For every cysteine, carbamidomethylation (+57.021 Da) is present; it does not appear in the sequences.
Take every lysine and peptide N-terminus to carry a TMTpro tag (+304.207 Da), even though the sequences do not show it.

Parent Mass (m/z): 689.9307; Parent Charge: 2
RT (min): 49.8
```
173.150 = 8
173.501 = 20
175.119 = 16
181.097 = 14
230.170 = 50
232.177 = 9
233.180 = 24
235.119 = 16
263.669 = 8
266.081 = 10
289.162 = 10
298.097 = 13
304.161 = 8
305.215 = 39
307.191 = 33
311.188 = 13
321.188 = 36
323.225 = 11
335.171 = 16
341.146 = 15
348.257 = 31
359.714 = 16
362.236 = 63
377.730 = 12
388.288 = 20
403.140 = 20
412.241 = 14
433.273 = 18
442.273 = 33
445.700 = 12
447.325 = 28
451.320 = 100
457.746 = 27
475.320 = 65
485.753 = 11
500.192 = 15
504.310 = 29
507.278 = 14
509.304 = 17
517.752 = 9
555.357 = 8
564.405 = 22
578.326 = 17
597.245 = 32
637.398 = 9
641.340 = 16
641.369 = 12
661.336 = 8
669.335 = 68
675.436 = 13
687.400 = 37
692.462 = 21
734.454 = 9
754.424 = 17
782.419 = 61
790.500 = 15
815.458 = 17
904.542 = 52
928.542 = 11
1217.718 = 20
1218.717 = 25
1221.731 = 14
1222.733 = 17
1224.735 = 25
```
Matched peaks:
mz,ion
451.320,y1
564.405,y2
692.462,y3
904.542,y5
362.236,b1
475.320,b2
687.400,b4
815.458,b5
928.542,b6
675.436,y3-17
447.325,a2
341.146,int PDQ
305.215,intact tag
Interpretation: GLPDQLK
Conf.: high
PTMs: only the fixed ones
Chemical formula: C50[13C]14H109N11[15N]4O17
Matched intensity: 33%
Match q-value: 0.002
Order taken from the database: P3-D4

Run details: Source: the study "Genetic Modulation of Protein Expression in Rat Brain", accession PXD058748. The sample analysed here came from Rattus norvegicus. Experimental condition: material: whole brain. The protease used was trypsin. Instrument: Orbitrap Fusion, HCD.